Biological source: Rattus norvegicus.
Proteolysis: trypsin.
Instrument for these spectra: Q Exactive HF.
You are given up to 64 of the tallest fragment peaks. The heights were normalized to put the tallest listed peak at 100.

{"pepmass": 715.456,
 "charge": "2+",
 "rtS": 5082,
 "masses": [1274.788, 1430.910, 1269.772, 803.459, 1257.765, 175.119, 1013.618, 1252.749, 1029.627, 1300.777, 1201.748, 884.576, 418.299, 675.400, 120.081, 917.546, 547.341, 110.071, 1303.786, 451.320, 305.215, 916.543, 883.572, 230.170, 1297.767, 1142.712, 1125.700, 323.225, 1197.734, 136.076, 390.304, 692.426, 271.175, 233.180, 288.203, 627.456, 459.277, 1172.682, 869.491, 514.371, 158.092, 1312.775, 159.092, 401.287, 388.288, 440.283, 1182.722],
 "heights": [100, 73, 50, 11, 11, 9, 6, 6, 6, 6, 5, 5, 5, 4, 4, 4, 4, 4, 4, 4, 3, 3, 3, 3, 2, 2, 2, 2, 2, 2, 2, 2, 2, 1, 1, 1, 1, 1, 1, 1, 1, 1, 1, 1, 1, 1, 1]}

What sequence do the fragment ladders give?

The 2+ precursor ion, m/z 715.456, has neutral mass 1428.897 Da.

The y series is read from the C-terminus and starts from water plus a proton (19.018):
y1 175.119: +156.101 = R
y2 288.203: +113.084 = L/I
y3 401.287: +113.084 = L/I
y4 514.371: +113.084 = L/I
y5 627.456: +113.085 = L/I
y7 883.572: +256.116 = a gap consistent with Q + Q
What remains between the final y ion and the whole peptide (MH+)? 546.33 = possibly E + L/I, after taking off the terminal +304.21 (order not shown)

b ions: N-terminus first, starting mass one proton (1.007):
b1 418.299: +417.292 = L/I with the terminal +304.21
b2 547.341: +129.042 = E
b3 675.400: +128.059 = Q
b4 803.459: +128.059 = Q
b5 916.543: +113.084 = L/I
b6 1029.627: +113.084 = L/I
b7 1142.712: +113.085 = L/I
Gap between the last b ion and the whole peptide (MH+, less water): 269.18 = possibly L/I + R (order not shown)

The matching peptide is [+304.2071]-LEQQLLILR; 1428.899 Da is its calculated mass. Caveat: nothing in these steps tells L from I.

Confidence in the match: 99%
Peaks accounted for: 158.092 -> y1-NH3, 175.119 -> y1, 271.175 -> y2-NH3, 288.203 -> y2, 305.215 -> cleaved tag, 390.304 -> a1, 401.287 -> y3, 418.299 -> b1, 514.371 -> y4, 547.341 -> b2, 627.456 -> y5, 675.400 -> b3, 803.459 -> b4, 883.572 -> y7, 916.543 -> b5, 1029.627 -> b6, 1142.712 -> b7